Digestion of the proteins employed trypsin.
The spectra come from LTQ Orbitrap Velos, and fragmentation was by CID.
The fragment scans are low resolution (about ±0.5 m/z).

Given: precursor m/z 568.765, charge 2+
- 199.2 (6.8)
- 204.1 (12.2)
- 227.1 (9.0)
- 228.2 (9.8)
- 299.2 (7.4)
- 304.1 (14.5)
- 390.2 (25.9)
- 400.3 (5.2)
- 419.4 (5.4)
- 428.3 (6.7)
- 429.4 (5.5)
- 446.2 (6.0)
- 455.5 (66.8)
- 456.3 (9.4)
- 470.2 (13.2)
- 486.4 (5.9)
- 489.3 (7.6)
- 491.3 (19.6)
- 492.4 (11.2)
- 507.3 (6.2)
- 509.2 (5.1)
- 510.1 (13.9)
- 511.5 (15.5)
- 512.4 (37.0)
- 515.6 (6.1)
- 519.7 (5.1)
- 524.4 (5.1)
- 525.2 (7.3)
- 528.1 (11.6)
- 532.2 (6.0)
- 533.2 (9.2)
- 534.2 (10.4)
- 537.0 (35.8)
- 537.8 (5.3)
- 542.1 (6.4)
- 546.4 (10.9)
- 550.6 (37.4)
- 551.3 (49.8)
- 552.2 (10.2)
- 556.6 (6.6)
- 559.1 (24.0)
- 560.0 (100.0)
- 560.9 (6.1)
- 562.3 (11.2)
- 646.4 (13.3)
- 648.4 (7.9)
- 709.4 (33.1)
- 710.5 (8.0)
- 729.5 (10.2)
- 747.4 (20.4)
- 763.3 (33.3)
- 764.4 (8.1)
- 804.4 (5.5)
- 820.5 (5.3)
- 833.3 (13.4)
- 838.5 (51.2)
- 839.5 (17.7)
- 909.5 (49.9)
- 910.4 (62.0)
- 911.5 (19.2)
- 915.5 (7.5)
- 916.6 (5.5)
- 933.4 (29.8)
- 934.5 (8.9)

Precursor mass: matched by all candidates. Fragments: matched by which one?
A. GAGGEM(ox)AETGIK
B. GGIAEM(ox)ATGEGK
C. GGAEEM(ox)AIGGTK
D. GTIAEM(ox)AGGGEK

GGIAEM(ox)ATGEGK, listed as B. Count of matched b and y ions: 2 for A, 17 for B, 2 for C and 4 for D.

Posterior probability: 0.99
Peak labels: {"204.1": "y2", "228.2": "b3", "299.2": "b4", "390.2": "y4", "400.3": "a5", "428.3": "b5", "455.5": "y9²⁺", "491.3": "y5", "560.0": "parent-H2O²⁺", "562.3": "y6", "646.4": "b7", "709.4": "y7", "710.5": "y7 iso1", "729.5": "b8-H2O", "747.4": "b8", "804.4": "b9", "820.5": "y8-H2O", "838.5": "y8", "839.5": "y8 iso1", "909.5": "y9", "915.5": "b10-H2O", "916.6": "b10-H2O iso1", "933.4": "b10", "934.5": "b10 iso1"}